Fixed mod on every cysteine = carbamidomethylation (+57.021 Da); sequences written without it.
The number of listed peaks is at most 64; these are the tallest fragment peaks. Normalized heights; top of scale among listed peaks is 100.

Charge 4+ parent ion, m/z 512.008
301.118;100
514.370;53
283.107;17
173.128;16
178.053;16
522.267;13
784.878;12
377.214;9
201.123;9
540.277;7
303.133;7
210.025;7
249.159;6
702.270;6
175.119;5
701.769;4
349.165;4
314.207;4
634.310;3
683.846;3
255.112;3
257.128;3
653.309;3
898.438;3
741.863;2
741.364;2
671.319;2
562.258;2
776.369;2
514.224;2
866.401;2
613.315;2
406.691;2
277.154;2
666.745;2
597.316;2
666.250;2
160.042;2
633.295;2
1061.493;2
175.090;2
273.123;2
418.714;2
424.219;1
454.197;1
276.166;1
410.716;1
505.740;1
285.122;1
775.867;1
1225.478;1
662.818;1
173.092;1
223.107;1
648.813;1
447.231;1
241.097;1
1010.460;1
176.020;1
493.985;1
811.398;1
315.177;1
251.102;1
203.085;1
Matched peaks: nothing assigned
Putative peptide: no confident match

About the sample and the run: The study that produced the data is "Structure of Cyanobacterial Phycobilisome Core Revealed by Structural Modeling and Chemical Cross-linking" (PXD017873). The sample under study is from Synechocystis sp. PCC 6803 substr. GT-S. Sample details: treatment: BS3 chemical cross-linking. Peptides were produced with trypsin as the protease. The measurements were made on Q Exactive HF.